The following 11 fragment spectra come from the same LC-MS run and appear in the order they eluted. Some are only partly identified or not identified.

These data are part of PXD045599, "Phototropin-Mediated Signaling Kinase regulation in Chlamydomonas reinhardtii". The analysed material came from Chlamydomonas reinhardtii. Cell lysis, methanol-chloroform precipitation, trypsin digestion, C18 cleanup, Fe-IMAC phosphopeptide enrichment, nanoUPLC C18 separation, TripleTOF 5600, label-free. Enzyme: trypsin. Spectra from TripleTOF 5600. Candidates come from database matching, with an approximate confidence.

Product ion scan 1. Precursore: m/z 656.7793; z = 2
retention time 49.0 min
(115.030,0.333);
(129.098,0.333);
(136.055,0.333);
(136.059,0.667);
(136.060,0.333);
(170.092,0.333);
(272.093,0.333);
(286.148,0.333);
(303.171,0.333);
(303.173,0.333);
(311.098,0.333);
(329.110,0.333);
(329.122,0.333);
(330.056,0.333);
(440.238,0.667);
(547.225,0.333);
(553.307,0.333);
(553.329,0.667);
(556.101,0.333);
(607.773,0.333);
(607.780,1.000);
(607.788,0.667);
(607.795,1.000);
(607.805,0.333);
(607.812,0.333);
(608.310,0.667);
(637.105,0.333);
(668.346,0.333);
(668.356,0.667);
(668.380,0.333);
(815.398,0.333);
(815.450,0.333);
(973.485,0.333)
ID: GS[Phospho]DSAFDLHQR (strong, 85%); or GSDS[Phospho]AFDLHQR (very weak, 10%)
These differ only in where the modification sits.
Share of listed intensity explained: 30%
Species: Chlamydomonas reinhardtii
Residues whose order the peaks leave open: G1-D3, S4-F6, Q10-R11
Peaks accounted for, taking the likeliest candidate: 286.148 is y2-NH3 | 303.173 is y2 | 329.110 is b4-H3PO4 | 440.238 is y3 | 547.225 is b6-H3PO4 | 553.329 is y4 | 607.780 is parent-H3PO4++ | 668.346 is y5 | 973.485 is y8

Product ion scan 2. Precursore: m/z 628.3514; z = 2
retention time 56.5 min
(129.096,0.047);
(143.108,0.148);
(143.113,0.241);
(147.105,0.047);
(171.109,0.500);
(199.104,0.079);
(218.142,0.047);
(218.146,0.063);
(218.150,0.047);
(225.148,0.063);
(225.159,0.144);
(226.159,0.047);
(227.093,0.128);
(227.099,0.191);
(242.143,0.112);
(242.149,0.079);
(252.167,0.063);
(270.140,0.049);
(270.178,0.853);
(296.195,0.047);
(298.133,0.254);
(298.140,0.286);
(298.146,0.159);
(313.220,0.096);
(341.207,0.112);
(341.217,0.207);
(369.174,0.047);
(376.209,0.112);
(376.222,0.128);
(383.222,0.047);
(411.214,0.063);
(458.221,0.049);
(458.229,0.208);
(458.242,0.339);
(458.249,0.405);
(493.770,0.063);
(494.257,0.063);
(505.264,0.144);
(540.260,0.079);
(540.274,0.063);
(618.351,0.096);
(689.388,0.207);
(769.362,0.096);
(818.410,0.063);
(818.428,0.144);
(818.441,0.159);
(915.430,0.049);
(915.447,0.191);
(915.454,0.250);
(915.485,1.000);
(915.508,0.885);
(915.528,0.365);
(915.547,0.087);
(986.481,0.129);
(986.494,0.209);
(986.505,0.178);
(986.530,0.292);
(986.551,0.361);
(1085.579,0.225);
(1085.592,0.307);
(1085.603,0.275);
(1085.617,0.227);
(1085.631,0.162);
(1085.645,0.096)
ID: AVVAPEAIESAAK (very strong, 99%)
Share of listed intensity explained: 33%
Species: Chlamydomonas reinhardtii
Residues whose order the peaks leave open: A1-V2, S10-A11, A12-K13
Peaks accounted for: 218.150 is y2 | 252.167 is b3-H2O | 270.178 is b3 | 298.140 is internal APE | 341.217 is b4 | 376.222 is y4 | 458.242 is y9++ | 493.770 is y10++ | 505.264 is y5 | 618.351 is y6 | 689.388 is y7 | 818.428 is y8 | 915.485 is y9 | 986.505 is y10 | 1085.579 is y11

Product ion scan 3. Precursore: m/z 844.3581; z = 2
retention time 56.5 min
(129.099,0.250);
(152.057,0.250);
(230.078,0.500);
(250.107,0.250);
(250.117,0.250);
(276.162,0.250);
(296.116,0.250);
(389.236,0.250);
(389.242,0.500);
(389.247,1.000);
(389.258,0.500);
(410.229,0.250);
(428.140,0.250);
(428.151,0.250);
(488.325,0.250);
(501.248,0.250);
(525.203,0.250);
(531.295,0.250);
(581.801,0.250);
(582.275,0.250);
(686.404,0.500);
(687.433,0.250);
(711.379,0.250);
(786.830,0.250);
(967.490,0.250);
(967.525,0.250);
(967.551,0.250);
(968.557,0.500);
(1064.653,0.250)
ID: NDES[Phospho]PPDS[Phospho]PTVLTR (moderate, 80%); or NDES[Phospho]PPDSPT[Phospho]VLTR (very weak, 5%)
These differ only in where the modification sits.
Species: Chlamydomonas reinhardtii
Peaks accounted for, taking the likeliest candidate: 230.078 is b2 | 276.162 is y2 | 389.247 is y3 | 428.140 is b4-H3PO4 | 488.325 is y4 | 525.203 is b5-H3PO4 | 967.525 is y9-H3PO4

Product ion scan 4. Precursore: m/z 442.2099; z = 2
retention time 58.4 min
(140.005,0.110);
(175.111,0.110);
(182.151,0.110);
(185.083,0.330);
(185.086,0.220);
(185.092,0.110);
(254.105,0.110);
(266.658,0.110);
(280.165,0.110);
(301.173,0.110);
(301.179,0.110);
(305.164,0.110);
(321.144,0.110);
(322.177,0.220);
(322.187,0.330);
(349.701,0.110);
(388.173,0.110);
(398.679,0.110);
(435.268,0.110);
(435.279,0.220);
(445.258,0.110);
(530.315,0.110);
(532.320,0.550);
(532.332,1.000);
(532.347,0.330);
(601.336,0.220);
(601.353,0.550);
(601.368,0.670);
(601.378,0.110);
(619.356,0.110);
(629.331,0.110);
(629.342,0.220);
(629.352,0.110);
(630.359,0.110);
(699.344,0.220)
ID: SPS[Phospho]PLFR (very strong, 98%)
Share of listed intensity explained: 26%
Species: Chlamydomonas reinhardtii
Residues whose order the peaks leave open: S1-P2, F6-R7
Peaks accounted for: 185.092 is b2 | 301.179 is y5-H3PO4++ | 305.164 is y2-NH3 | 322.187 is y2 | 349.701 is y6-H3PO4++ | 435.268 is y3 | 532.320 is y4 | 601.353 is y5-H3PO4

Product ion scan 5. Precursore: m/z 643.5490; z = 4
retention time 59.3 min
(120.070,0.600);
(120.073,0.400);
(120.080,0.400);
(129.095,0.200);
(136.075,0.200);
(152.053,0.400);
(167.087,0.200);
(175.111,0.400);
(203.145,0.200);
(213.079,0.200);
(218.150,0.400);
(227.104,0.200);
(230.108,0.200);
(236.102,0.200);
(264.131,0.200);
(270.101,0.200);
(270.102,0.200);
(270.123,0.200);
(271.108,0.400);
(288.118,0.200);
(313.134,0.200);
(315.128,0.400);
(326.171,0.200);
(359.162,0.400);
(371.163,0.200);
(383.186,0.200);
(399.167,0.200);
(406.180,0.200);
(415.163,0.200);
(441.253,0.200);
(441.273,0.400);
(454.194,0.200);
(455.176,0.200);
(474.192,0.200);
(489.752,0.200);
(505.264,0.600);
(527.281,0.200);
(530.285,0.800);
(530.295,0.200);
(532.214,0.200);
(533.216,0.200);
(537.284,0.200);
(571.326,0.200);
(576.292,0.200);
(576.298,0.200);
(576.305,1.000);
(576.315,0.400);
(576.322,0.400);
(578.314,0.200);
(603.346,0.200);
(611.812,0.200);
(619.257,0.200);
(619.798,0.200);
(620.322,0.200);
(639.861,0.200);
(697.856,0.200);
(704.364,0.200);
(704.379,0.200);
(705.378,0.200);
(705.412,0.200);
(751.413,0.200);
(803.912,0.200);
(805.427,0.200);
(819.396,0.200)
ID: S[Phospho]RKSPPPDEYVPDGFDGAASAEAK (very weak, 35%); or SRKS[Phospho]PPPDEYVPDGFDGAASAEAK (very weak, 30%); or SRKSPPPDEY[Phospho]VPDGFDGAASAEAK (very weak, 25%)
These differ only in where the modification sits.
Species: Chlamydomonas reinhardtii
Peaks accounted for, taking the likeliest candidate: 120.080 is imm(F) | 136.075 is imm(Y) | 218.150 is y2 | 270.123 is b4++ | 441.253 is b4-H3PO4 | 505.264 is y5 | 576.298 is y6 | 619.257 is b10++ | 704.364 is y8 | 819.396 is y9

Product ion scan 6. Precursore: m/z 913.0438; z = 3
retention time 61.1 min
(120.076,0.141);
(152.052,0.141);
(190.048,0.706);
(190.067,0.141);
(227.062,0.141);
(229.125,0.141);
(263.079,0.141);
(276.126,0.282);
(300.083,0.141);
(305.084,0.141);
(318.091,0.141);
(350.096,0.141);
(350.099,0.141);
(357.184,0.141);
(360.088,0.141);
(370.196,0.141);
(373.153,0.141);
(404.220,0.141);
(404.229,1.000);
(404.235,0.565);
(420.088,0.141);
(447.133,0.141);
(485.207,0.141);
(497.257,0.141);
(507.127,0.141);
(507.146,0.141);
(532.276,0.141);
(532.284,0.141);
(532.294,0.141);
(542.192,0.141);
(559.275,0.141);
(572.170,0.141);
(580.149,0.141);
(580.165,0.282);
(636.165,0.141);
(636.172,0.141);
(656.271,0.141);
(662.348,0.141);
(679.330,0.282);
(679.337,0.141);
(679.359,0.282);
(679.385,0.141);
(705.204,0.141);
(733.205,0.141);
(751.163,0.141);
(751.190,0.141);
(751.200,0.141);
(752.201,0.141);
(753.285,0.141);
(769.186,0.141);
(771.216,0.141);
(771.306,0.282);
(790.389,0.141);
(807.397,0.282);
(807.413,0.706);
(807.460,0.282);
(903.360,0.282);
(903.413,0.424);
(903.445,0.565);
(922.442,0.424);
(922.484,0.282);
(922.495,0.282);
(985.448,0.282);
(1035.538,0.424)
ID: [Acetyl]-M[Oxidation]DDSM[Oxidation]DYPDRDGDDLDQFQGTAR (strong, 90%)
Share of listed intensity explained: 31%
Species: Chlamydomonas reinhardtii
Residues whose order the peaks leave open: M1-D2, D3-S4, M5-Y7, P8-D14, G20-R23
Peaks accounted for: 305.084 is b2 | 404.220 is y7++ | 404.229 is y4 | 507.146 is b4 | 532.284 is y5 | 636.165 is b5-H2O | 656.271 is internal PDRDGD | 679.359 is y6 | 751.190 is b6-H2O | 790.389 is y7-NH3 | 807.413 is y7 | 903.413 is y16++ | 922.442 is y8 | 1035.538 is y9

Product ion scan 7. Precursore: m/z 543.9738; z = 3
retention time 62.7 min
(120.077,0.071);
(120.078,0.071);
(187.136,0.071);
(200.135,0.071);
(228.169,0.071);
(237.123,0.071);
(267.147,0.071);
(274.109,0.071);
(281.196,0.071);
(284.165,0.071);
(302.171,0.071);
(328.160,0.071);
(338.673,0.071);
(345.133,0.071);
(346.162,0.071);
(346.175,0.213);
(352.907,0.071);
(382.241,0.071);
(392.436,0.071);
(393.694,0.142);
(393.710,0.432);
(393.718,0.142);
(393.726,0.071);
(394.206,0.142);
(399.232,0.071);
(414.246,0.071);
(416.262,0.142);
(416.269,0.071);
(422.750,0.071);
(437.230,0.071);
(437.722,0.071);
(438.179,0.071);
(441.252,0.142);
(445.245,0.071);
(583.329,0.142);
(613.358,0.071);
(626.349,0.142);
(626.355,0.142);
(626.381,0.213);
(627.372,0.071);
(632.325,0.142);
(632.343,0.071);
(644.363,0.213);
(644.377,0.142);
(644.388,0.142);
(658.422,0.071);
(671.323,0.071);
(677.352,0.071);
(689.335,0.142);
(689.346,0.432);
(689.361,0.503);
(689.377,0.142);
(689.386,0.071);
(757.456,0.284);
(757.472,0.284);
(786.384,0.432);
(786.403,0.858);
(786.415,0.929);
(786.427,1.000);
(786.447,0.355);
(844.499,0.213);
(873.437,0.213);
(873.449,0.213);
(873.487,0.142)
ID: AKVPFTISPGSEQIR (strong, 90%)
Share of listed intensity explained: 33%
Species: Chlamydomonas reinhardtii
Residues whose order the peaks leave open: A1-T6, S11-E12, Q13-R15
Peaks accounted for: 281.196 is b3-H2O | 302.171 is internal TIS | 346.175 is internal PFT | 393.710 is y7++ | 399.232 is y3-NH3 | 416.262 is y3 | 422.750 is b8++ | 437.230 is y8++ | 445.245 is internal VPFT | 626.355 is b6-H2O | 632.343 is y5 | 644.377 is b6 | 689.361 is y6 | 757.456 is b7 | 786.415 is y7 | 844.499 is b8 | 873.437 is y8

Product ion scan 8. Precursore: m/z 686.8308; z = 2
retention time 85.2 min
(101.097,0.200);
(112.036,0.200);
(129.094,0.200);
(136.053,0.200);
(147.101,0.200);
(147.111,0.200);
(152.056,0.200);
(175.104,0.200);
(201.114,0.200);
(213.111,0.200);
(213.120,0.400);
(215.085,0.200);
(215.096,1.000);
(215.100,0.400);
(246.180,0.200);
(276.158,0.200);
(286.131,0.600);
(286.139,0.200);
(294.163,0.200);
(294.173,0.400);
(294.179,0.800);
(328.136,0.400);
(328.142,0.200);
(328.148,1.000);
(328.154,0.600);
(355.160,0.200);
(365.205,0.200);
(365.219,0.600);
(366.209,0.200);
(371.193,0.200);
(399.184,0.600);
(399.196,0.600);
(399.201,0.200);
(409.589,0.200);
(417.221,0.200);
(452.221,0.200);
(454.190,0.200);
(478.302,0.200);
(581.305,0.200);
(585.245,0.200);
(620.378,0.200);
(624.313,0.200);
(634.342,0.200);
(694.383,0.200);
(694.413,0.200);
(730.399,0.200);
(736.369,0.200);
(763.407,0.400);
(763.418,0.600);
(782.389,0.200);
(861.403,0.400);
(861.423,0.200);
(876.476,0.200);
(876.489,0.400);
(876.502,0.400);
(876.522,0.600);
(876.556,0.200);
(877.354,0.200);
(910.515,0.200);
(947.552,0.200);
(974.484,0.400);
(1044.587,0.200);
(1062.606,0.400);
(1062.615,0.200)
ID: [Acetyl]-AVDALS[Phospho]SELAFK (moderate, 80%); or [Acetyl]-AVDALSS[Phospho]ELAFK (very weak, 20%)
These differ only in where the modification sits.
Species: Chlamydomonas reinhardtii
Peaks accounted for, taking the likeliest candidate: 147.111 is y1 | 213.120 is b2 | 286.139 is internal VDA | 294.179 is y2 | 328.148 is b3 | 365.219 is y3 | 371.193 is a4 | 399.184 is b4 | 478.302 is y4 | 581.305 is y11-H3PO4++ | 694.383 is y6 | 763.407 is y7-H3PO4 | 876.489 is y8-H3PO4

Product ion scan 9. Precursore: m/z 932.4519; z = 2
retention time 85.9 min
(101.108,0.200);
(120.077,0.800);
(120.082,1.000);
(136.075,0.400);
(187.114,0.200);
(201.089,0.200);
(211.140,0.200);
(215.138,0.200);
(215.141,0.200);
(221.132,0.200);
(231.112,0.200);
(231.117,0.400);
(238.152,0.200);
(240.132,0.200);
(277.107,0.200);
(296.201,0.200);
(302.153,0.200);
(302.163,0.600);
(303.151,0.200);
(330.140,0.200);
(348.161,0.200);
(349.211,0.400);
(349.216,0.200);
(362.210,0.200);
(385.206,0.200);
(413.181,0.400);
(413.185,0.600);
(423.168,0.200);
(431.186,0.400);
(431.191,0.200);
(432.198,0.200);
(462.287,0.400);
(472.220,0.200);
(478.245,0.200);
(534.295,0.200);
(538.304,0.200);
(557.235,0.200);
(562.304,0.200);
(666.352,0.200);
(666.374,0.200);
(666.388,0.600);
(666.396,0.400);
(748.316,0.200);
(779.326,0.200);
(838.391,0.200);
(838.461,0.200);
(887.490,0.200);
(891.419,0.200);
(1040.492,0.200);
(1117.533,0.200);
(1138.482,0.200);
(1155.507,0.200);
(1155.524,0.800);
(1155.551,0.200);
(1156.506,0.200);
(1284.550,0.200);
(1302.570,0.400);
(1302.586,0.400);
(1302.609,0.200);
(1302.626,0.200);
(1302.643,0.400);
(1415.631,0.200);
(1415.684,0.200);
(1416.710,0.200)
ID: EAFTLFDSDGDGFITTK (very strong, 99%)
Share of listed intensity explained: 30%
Species: Chlamydomonas reinhardtii
Residues whose order the peaks leave open: E1-A2, S8-D11, G12-F13, T15-K17
Peaks accounted for: 101.108 is imm(K) | 120.082 is imm(F) | 201.089 is b2 | 330.140 is b3-H2O | 348.161 is b3 | 349.211 is y3 | 362.210 is internal FTL | 431.191 is b4-H2O | 462.287 is y4 | 666.388 is y6 | 1040.492 is y10 | 1138.482 is y11-NH3 | 1155.524 is y11 | 1302.586 is y12 | 1415.684 is y13

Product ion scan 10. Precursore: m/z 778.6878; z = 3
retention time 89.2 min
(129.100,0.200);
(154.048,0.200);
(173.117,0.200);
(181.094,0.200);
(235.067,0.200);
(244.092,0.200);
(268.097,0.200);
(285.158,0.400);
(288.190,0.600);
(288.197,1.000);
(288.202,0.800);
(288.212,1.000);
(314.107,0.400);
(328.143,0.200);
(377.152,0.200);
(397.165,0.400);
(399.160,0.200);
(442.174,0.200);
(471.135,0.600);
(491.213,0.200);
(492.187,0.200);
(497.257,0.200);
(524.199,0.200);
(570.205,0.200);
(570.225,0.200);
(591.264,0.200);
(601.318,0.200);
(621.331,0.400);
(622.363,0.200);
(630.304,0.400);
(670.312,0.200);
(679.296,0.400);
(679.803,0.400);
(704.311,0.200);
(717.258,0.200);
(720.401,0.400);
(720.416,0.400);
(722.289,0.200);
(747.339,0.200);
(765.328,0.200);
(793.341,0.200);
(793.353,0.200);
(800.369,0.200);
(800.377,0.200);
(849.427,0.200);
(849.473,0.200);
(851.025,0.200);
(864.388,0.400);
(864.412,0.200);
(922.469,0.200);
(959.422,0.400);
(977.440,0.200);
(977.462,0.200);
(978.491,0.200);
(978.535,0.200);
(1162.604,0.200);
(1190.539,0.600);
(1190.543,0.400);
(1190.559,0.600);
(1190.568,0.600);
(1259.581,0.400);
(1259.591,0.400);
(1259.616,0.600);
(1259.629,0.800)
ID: SM[Oxidation]AADVMAALPS[Phospho]DEEVFADLR (weak, 55%); or SMAADVM[Oxidation]AALPS[Phospho]DEEVFADLR (very weak, 35%)
These differ only in where the modification sits.
Species: Chlamydomonas reinhardtii
Peaks accounted for, taking the likeliest candidate: 288.202 is y2 | 377.152 is b4 | 621.331 is y5 | 630.304 is y11-H3PO4++ | 679.296 is y11++ | 679.803 is y11++ iso1 | 720.401 is y6 | 722.289 is b7 | 959.422 is b10-H2O | 977.440 is b10 | 978.491 is y8 | 1259.591 is y11-H3PO4

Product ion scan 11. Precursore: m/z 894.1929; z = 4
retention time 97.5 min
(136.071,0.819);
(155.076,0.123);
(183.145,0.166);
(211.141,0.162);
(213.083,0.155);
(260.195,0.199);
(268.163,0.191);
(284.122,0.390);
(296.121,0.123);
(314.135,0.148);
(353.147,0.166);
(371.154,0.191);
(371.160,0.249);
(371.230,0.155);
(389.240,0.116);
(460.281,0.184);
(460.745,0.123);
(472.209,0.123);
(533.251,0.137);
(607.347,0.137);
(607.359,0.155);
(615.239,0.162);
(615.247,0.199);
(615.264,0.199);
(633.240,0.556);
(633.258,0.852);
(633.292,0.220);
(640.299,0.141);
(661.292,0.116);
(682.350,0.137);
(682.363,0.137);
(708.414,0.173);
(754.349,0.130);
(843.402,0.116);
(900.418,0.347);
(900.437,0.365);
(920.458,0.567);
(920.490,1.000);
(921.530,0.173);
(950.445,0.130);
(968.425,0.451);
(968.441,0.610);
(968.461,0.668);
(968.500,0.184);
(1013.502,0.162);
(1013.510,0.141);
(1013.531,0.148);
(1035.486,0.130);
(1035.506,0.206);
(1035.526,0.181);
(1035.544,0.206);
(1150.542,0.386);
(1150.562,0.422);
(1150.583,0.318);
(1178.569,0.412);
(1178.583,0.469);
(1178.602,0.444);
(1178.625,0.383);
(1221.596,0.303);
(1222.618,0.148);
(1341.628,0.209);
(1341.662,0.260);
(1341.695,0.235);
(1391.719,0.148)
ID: VNGGPAGEGLDPLYPGESFDPLGLADDPDTFAELK (weak, 60%); or another sequence or form (weak, 40%)
Peaks accounted for: 260.195 is y2 | 371.230 is y3-H2O | 389.240 is y3 | 460.281 is y4 | 460.745 is y8++ | 607.347 is y5 | 920.458 is y8 | 950.445 is b11-NH3 | 1035.506 is y9 | 1150.542 is y10